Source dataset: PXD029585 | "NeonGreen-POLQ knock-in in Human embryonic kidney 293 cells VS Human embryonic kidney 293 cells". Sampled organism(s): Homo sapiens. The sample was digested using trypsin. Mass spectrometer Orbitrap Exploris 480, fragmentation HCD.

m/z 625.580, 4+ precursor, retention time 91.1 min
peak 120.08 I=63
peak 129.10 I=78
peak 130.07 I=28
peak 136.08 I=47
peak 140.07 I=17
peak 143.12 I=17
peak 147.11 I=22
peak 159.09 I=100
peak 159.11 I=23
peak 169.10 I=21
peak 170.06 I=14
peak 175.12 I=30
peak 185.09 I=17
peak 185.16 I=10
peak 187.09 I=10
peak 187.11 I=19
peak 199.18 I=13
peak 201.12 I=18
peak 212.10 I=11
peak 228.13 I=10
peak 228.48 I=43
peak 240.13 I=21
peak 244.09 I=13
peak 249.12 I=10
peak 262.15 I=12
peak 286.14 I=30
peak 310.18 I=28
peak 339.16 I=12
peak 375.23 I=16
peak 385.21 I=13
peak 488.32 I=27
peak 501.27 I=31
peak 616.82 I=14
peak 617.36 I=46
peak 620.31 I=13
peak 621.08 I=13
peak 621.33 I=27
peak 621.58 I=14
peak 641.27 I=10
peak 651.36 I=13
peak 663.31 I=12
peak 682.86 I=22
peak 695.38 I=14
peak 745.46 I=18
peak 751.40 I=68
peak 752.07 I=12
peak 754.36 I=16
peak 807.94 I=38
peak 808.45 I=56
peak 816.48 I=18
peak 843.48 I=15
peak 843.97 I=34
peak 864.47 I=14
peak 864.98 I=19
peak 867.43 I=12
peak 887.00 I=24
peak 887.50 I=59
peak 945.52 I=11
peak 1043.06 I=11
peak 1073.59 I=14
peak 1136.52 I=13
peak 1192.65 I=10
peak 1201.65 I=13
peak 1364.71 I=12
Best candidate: QTWDQLLLHYQQEAKEILSR (prob. 99%)
PTMs: none
Theoretical neutral mass: 2498.2918 Da
Cleavages seen: 14 of 19
Neutral mass: 2498.291 Da
Peak assignments:
m/z 136.08: immonium Y
m/z 159.09: immonium W
m/z 175.12: y1
m/z 201.12: internal LS
m/z 212.10: b2-H2O
m/z 244.09: internal DQ
m/z 262.15: y2
m/z 375.23: y3
m/z 488.32: y4
m/z 501.27: y12+++
m/z 617.36: y5
m/z 621.08: precursor-H2O++++
m/z 621.33: precursor-NH3++++
m/z 621.58: precursor-NH3++++ isotope
m/z 641.27: b5-H2O
m/z 682.86: y11++
m/z 695.38: y17+++
m/z 745.46: y6
m/z 751.40: y12++
m/z 754.36: b6-H2O
m/z 807.94: y13++
m/z 816.48: y7
m/z 864.47: y14++
m/z 864.98: y14++ isotope
m/z 867.43: b7-H2O
m/z 1073.59: y9
m/z 1201.65: y10
m/z 1364.71: y11